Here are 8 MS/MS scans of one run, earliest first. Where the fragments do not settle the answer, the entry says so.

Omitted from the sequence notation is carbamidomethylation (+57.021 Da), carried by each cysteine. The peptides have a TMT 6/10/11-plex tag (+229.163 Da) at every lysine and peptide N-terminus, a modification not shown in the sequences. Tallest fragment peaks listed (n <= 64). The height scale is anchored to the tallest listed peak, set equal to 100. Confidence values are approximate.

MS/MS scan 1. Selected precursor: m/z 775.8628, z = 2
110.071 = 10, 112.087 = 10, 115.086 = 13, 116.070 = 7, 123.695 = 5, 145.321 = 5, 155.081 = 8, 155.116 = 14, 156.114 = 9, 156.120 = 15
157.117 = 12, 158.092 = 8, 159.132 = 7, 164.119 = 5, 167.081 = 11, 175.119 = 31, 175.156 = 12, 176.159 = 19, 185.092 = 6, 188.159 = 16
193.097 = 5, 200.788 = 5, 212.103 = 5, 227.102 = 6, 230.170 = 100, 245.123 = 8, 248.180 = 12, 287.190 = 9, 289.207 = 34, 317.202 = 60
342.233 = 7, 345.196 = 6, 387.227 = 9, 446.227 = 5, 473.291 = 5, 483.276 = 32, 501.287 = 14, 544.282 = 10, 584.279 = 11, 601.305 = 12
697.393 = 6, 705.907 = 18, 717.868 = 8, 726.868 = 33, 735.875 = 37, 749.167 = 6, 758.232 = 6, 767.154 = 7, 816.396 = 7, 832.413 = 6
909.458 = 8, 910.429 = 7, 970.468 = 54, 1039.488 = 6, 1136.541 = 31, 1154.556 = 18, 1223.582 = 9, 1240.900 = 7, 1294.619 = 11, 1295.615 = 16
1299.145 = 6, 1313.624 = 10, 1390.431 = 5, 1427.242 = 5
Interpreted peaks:
* 175.119 = y1 +R
* 544.282 = y6
* 601.305 = y7 +G
* 816.396 = y9 +SQ
* 970.468 = y11 +PG
* 317.202 = b1 +S
* 158.092 = y1-NH3
* 584.279 = y7-NH3
* 1039.488 = y12-H3PO4
* 1136.541 = y13-H3PO4
* 483.276 = b3-H3PO4
* 909.458 = b8-H3PO4
* 289.207 = a1
* 726.868 = precursor-H3PO4 2+
* 112.087 = imm. R-NH3
* 230.170 = cleaved tag
Top candidate: SPS(+79.97)PGSQGPAGSGR
Conf.: strong
Mods: phosphorylation on S3
Chemical formula: C57[13C]4H101N19[15N]O25P
Backbone bonds with an ion: 6 of 13
Organism: Homo sapiens
Residues whose order the peaks leave open: P2-S3, P4-G5, S6-Q7, P9-G13

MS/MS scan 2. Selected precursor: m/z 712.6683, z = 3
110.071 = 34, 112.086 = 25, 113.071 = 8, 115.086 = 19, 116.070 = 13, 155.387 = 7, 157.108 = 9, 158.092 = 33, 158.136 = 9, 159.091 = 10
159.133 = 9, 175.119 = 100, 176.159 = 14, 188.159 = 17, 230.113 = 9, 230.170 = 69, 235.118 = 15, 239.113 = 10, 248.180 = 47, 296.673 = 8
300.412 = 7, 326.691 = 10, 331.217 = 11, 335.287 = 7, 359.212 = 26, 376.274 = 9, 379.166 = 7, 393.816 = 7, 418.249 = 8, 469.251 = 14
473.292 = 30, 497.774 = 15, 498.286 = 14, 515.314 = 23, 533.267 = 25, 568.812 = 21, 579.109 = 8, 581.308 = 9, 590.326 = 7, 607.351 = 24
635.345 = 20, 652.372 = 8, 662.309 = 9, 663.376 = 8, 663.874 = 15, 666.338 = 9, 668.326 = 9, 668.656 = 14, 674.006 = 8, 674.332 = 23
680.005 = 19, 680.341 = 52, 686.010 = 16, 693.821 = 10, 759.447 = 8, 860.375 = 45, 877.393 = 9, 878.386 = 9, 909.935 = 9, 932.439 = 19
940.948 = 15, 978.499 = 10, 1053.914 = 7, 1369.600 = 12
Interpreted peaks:
* 175.119 = y1 +R
* 533.267 = y4 +TQE
* 662.309 = y5 +E
* 878.386 = y7 +SE
* 359.212 = b1 +E
* 515.314 = b2 +R
* 652.372 = b3 +H
* 326.691 = b3 2+
* 157.108 = y1-H2O
* 158.092 = y1-NH3
* 860.375 = y7-H2O
* 693.821 = y11-H3PO4 2+
* 498.286 = b2-NH3
* 635.345 = b3-NH3
* 331.217 = a1
* 680.005 = precursor-H3PO4 3+
* 110.071 = imm. H
* 112.086 = imm. R-NH3
* 159.091 = imm. W
* 230.170 = cleaved tag
Top candidate: ERHPS(+79.97)WRSEETQER
Conf.: moderate
Runners-up: ERHPSWRS(+79.97)EETQER (very weak)
Too few site-determining ions to place the modification firmly.
Organism: Homo sapiens

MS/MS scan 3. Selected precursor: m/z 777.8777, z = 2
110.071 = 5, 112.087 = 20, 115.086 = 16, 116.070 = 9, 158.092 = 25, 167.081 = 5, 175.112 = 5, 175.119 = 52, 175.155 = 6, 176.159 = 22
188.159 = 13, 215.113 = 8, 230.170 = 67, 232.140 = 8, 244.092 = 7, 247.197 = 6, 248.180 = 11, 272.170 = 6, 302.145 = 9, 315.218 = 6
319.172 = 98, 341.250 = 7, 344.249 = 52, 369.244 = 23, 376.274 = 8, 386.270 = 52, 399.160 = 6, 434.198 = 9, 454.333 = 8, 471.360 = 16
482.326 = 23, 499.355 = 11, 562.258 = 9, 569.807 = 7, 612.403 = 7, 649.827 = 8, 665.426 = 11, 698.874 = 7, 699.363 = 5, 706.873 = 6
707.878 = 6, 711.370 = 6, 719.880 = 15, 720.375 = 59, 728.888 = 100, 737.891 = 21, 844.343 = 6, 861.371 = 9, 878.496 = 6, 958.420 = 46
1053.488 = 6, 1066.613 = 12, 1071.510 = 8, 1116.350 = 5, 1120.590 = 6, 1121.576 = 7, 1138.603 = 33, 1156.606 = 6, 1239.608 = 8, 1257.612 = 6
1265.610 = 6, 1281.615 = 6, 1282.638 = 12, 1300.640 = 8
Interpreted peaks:
* 175.119 = y1 +R
* 232.140 = y2 +G
* 319.172 = y3 +S
* 434.198 = y4 +D
* 562.258 = y5 +Q
* 386.270 = b1 +R
* 499.355 = b2 +L
* 158.092 = y1-NH3
* 215.113 = y2-NH3
* 302.145 = y3-NH3
* 861.371 = y8-H3PO4
* 958.420 = y9-H3PO4
* 1071.510 = y10-H3PO4
* 482.326 = b2-NH3
* 665.426 = b4-H3PO4
* 1138.603 = b8-H3PO4
* 569.807 = b8-H3PO4 2+
* 471.360 = a2
* 728.888 = precursor-H3PO4 2+
* 244.092 = internal QD
* 112.087 = imm. R-NH3
* 230.170 = cleaved tag
Top candidate: RLPS(+79.97)TEQDSGR
Conf.: moderate
Runners-up: RLPST(+79.97)EQDSGR (very weak)
Too few site-determining ions to place the modification firmly.
Organism: Homo sapiens

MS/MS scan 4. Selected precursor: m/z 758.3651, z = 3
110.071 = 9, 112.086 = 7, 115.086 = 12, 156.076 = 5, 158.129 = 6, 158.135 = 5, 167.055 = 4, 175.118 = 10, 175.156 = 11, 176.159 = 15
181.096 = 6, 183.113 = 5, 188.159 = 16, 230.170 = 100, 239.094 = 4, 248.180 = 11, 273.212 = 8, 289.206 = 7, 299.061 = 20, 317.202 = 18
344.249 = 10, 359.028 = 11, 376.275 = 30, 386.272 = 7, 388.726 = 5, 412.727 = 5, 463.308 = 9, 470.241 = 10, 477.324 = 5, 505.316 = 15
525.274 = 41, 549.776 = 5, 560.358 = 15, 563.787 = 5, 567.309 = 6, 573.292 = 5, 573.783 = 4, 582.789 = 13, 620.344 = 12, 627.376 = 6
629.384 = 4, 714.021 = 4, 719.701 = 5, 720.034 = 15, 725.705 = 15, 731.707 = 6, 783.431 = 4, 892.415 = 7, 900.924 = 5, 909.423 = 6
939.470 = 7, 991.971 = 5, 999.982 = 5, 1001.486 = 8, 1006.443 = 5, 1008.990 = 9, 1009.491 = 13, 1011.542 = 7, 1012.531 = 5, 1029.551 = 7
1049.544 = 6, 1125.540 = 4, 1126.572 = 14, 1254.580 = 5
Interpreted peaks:
* 376.275 = y1 +K
* 505.316 = y2 +E
* 620.344 = y3 +D
* 388.726 = y4 2+ +R
* 1049.544 = y7 +SGE
* 525.274 = y7 2+
* 582.789 = y8 2+ +D
* 317.202 = b1 +S
* 627.376 = b4 +PGR
* 573.783 = y8-H2O 2+
* 783.431 = b6-H3PO4
* 1011.542 = b8-H3PO4
* 1126.572 = b9-H3PO4
* 563.787 = b9-H3PO4 2+
* 289.206 = a1
* 725.705 = precursor-H3PO4 3+
* 112.086 = imm. R-NH3
* 230.170 = cleaved tag
Top candidate: SPGRSS(+79.97)LDDSGERDEK
Conf.: weak
Runners-up: SPGRS(+79.97)SLDDSGERDEK (weak)
Too few site-determining ions to place the modification firmly.
Organism: Homo sapiens

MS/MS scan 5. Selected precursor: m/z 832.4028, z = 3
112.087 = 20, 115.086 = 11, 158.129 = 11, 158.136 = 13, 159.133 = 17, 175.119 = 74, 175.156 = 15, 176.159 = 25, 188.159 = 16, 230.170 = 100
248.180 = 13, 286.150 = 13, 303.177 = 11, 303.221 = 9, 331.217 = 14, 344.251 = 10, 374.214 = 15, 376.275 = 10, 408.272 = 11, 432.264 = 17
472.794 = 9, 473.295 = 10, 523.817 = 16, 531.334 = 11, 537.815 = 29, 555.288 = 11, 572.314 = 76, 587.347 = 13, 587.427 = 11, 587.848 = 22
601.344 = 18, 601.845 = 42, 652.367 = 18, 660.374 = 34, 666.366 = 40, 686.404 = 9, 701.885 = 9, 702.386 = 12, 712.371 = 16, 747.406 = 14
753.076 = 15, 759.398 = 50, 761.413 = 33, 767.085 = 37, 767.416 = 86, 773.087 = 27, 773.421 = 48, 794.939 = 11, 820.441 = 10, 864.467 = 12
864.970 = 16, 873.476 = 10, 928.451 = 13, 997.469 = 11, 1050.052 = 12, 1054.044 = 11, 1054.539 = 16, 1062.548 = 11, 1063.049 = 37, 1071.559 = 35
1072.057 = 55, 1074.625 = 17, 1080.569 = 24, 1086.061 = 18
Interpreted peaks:
* 175.119 = y1 +R
* 303.177 = y2 +Q
* 374.214 = y3 +A
* 572.314 = y5 +PT
* 331.217 = b1 +T
* 432.264 = b2 +T
* 531.334 = b3 +V
* 660.374 = b4 +E
* 286.150 = y2-NH3
* 555.288 = y5-NH3
* 712.371 = y7-H3PO4
* 928.451 = y9-H3PO4
* 686.404 = b8-H3PO4 2+
* 303.221 = a1
* 112.087 = imm. R-NH3
* 230.170 = cleaved tag
Top candidate: TTVEERKS(+79.97)SEAS(+79.97)PTAQR
Conf.: very strong
Mods: phosphorylation on S8 and phosphorylation on S12
Chemical formula: C91[13C]8H171N27[15N]2O41P2
Backbone bonds with an ion: 8 of 16
Organism: Homo sapiens
Residues whose order the peaks leave open: E5-S12, P13-T14

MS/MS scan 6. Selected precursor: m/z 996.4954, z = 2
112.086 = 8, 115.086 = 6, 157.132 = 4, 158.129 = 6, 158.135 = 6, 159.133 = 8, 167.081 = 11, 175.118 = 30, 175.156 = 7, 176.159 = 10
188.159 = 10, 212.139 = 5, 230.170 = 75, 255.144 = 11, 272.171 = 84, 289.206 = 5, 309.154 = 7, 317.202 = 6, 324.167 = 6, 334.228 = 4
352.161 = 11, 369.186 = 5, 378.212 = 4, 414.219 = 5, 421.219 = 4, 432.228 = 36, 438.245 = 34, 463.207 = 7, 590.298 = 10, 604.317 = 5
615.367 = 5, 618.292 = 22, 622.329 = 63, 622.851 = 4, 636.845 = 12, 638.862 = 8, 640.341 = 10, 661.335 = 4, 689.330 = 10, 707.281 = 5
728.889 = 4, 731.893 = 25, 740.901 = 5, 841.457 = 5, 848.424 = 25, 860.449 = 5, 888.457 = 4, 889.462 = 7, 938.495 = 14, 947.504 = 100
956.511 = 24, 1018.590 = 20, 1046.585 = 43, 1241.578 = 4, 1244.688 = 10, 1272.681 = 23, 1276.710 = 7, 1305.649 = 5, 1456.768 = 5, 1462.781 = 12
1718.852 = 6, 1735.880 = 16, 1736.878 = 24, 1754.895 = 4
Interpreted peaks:
* 175.118 = y1 +R
* 272.171 = y2 +P
* 317.202 = b1 +S
* 432.228 = b2 +D
* 618.292 = b4 +GE
* 689.330 = b5 +A
* 1046.585 = b6 +K
* 1272.681 = b8 +PE
* 636.845 = b8 2+
* 1456.768 = b10 +PS
* 728.889 = b10 2+
* 255.144 = y2-NH3
* 438.245 = y4-H3PO4
* 622.329 = y6-H3PO4
* 848.424 = y8-H3PO4
* 1276.710 = y10-H3PO4
* 638.862 = y10-H3PO4 2+
* 1462.781 = y12-H3PO4
* 731.893 = y12-H3PO4 2+
* 414.219 = b2-H2O
* 860.449 = b13-H3PO4 2+
* 289.206 = a1
* 590.298 = a4
* 661.335 = a5
* 1018.590 = a6
* 1244.688 = a8
* 947.504 = precursor-H3PO4 2+
* 615.367 = internal GEAK
* 112.086 = imm. R-NH3
* 230.170 = cleaved tag
Top candidate: SDGEAKPEPSPS(+79.97)PR
Conf.: very strong
Mods: phosphorylation on S12
Chemical formula: C76[13C]8H137N20[15N]2O31P
Backbone bonds with an ion: 9 of 13
Organism: Homo sapiens
Residues whose order the peaks leave open: G3-E4, P7-E8, P9-S10, P11-S12

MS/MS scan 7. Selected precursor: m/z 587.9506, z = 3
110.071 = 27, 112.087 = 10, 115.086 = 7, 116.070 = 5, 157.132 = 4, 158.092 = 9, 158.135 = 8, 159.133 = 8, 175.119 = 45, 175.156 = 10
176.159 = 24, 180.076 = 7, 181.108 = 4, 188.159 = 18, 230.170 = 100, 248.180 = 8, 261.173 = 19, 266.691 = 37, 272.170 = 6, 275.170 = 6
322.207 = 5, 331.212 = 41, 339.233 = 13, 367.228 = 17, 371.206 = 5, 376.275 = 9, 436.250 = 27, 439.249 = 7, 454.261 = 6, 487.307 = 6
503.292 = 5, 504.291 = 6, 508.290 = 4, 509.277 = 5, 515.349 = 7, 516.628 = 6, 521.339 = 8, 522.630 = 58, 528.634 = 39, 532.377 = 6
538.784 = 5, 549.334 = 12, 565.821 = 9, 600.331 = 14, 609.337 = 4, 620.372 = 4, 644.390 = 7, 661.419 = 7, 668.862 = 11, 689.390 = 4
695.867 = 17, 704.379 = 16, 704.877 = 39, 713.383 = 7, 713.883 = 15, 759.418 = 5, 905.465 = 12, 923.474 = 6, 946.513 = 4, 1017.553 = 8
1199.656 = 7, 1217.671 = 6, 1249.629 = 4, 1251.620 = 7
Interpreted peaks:
* 175.119 = y1 +R
* 532.377 = y2 +K
* 266.691 = y2 2+
* 661.419 = y3 +E
* 331.212 = y3 2+
* 439.249 = y5 2+ +TD
* 367.228 = b1 +H
* 158.092 = y1-NH3
* 515.349 = y2-NH3
* 644.390 = y3-NH3
* 322.207 = y3-H2O 2+
* 759.418 = y4-NH3
* 946.513 = y6-H3PO4
* 1017.553 = y7-H3PO4
* 509.277 = y7-H3PO4 2+
* 565.821 = y8-H3PO4 2+
* 436.250 = b2-H3PO4
* 549.334 = b3-H3PO4
* 275.170 = b3-H3PO4 2+
* 620.372 = b4-H3PO4
* 339.233 = a1
* 110.071 = imm. H
* 112.087 = imm. R-NH3
* 230.170 = cleaved tag
Top candidate: HS(+79.97)LAS(+79.97)TDEKR
Conf.: strong
Runners-up: HS(+79.97)LAST(+79.97)DEKR (very weak)
Too few site-determining ions to place the modification firmly.
Mods: phosphorylation on S2 and phosphorylation on S5
Chemical formula: C62[13C]8H120N18[15N]2O28P2
Backbone bonds with an ion: 5 of 9
Organism: Homo sapiens
Residues whose order the peaks leave open: S2-S5, T6-D7

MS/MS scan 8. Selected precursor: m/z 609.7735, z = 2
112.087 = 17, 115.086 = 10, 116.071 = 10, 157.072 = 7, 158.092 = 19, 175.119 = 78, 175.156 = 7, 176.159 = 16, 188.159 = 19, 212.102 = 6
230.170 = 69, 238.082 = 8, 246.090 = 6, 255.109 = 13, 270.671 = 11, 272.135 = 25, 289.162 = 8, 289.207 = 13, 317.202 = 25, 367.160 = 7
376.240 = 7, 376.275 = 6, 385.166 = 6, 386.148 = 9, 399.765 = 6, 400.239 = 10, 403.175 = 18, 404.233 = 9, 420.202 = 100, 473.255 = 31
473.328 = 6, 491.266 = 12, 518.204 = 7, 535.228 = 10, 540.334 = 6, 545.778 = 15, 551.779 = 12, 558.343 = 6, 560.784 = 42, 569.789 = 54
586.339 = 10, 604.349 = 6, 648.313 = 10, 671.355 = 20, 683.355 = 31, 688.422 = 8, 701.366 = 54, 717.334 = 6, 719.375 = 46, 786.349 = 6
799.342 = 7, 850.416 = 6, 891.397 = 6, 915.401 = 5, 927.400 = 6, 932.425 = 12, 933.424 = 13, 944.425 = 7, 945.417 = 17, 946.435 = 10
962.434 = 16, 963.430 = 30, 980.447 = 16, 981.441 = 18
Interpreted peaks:
* 175.119 = y1 +R
* 289.162 = y2 +N
* 420.202 = y3 +M
* 535.228 = y4 +D
* 648.313 = y5 +L
* 317.202 = b1 +S
* 404.233 = b2 +S
* 799.342 = b5 +S(+79.97)LD
* 158.092 = y1-NH3
* 272.135 = y2-NH3
* 403.175 = y3-NH3
* 518.204 = y4-NH3
* 717.334 = y6-H3PO4
* 473.255 = b3-H3PO4
* 586.339 = b4-H3PO4
* 701.366 = b5-H3PO4
* 289.207 = a1
* 376.240 = a2
* 560.784 = precursor-H3PO4 2+
* 246.090 = internal MN
* 112.087 = imm. R-NH3
* 230.170 = cleaved tag
Top candidate: SSS(+79.97)LDMNR
Conf.: very strong
Mods: phosphorylation on S3
Chemical formula: C42[13C]4H81N13[15N]O20PS
Backbone bonds with an ion: 7 of 7
Organism: Homo sapiens
Residues whose order the peaks leave open: none

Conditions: Sample: Homo sapiens. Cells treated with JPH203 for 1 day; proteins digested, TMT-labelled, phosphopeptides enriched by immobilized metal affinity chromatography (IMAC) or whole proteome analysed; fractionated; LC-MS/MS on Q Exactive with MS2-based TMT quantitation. Recorded for this sample: strain: KKU-213; material: biliary tract cancer cells; extract: IMAC phosphopeptide enrichment. Digestion was done with trypsin. The data come from Q Exactive.